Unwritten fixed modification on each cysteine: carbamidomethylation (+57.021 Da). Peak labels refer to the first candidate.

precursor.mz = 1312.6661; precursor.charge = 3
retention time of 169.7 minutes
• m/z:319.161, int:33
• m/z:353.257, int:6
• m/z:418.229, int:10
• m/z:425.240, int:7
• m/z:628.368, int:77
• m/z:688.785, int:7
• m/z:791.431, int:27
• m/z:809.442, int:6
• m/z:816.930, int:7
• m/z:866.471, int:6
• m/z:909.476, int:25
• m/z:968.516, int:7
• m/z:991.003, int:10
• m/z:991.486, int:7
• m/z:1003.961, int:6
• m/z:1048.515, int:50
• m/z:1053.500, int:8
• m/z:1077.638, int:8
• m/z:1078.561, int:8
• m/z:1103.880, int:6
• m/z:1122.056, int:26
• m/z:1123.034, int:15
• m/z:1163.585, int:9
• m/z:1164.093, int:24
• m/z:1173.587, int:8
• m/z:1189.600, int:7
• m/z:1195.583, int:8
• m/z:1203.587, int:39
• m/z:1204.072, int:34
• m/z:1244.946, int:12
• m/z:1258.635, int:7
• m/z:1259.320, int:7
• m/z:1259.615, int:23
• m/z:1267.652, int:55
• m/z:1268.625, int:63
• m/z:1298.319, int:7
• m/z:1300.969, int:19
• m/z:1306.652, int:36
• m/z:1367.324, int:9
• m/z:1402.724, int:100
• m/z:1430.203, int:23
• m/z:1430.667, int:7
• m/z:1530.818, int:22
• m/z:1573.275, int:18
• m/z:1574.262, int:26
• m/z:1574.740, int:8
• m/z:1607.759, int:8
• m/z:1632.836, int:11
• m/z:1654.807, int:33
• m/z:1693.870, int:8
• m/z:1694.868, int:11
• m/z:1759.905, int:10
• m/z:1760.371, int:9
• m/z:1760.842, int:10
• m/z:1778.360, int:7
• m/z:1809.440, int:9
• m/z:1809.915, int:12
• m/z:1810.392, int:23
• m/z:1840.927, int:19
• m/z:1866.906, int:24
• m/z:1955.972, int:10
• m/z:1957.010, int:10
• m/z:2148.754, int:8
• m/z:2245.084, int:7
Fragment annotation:
m/z 319.16: y3
m/z 418.23: y4
m/z 425.24: int PLVD
m/z 628.37: y6
m/z 791.43: y7
m/z 816.93: b15(2+)
m/z 909.48: b17(2+)
m/z 991.00: b18(2+)
m/z 1048.52: b19(2+)
m/z 1077.64: b10
m/z 1078.56: y10
m/z 1122.06: b20(2+)
m/z 1203.59: b21(2+)
m/z 1258.64: b22-H2O(2+)
m/z 1267.65: b22(2+)
m/z 1306.65: precursor-H2O(3+)
m/z 1402.72: y13
m/z 1530.82: y14
m/z 1573.28: b28(2+)
m/z 1632.84: b15
m/z 1654.81: b29(2+)
m/z 1693.87: y15
m/z 1694.87: y15 isotope
m/z 1759.91: b31(2+)
m/z 1778.36: y31(2+)
m/z 1809.44: b32(2+)
m/z 1840.93: y16
m/z 1866.91: b33(2+)
m/z 1955.97: y17
What it could be: {"APLVLEQGLRGTHMENAYDFYKPNLASEYPLVDGK": "90%"}
Chemical formula: C178H271N45O54S | Calculated mass: 3934.9564 Da | Intensity explained: 61% | Cleavages seen: 15 of 34 | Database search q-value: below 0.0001 | Source protein: Hydroxymethylglutaryl-CoA synthase, mitochondrial (Hmgcs2, P54869) | Residues: 222-256 | Observed mass: 3934.976 Da

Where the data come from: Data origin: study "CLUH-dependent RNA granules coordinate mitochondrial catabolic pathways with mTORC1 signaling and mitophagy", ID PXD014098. Species: Mus musculus. The study asks how the mRNA-binding protein CLUH organises mitochondrial metabolism in liver cells in response to nutrients. Label-free proteomics compared primary hepatocytes from liver-specific Cluh knockout mice and wild-type littermates, under basal glucose-rich medium and after 2 h of HBSS starvation. Sample conditions: material: primary hepatocytes; genotype: liver-specific Cluh knockout. Protease: trypsin. Precursors were fragmented using HCD; instrument: Q Exactive.